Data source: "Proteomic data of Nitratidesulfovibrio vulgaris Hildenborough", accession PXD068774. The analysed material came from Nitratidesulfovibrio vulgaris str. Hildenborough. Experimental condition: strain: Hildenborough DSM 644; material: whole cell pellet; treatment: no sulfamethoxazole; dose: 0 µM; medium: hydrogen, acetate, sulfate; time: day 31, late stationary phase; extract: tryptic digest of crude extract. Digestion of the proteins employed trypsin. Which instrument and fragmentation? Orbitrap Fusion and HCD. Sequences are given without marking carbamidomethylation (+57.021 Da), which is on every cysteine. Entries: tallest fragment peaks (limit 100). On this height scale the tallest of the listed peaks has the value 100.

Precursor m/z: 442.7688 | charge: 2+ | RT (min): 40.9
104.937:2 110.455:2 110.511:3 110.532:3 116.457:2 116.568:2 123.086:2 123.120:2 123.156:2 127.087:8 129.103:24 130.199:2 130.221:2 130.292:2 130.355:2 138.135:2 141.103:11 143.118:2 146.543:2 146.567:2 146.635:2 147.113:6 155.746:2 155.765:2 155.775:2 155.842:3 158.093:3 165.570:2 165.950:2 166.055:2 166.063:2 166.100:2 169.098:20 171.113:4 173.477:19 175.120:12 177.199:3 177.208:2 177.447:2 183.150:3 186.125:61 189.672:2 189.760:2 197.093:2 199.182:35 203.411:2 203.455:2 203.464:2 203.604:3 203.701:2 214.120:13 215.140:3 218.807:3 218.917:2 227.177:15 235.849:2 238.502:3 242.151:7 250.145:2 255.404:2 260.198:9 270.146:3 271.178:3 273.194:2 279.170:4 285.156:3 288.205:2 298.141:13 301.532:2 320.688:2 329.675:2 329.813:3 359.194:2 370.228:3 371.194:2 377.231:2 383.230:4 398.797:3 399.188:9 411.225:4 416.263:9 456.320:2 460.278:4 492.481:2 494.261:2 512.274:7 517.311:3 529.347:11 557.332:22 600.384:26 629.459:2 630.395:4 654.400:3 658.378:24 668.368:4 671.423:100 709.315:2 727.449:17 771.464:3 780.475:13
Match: NVAALQLR
Certainty: 0.99
Alternatives: none found
Molecular formula: C38H69N13O11
Theoretical neutral mass: 883.5240 Da
Precursor error: -1.0 ppm
Matched intensity: 38%
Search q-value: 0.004
Cleavage: one end was not made by the enzyme
Order not shown by the fragments: N1-V2
Peak identities:
y1-NH3+ 158.093
y1+ 175.120
a2+ 186.125
b2-NH3+ 197.093
b2+ 214.120
internal-VAA 242.151
y2-NH3+ 271.178
b3+ 285.156
y2+ 288.205
y3+ 416.263
y4+ 529.347
y5+ 600.384
y6-NH3+ 654.400
y6+ 671.423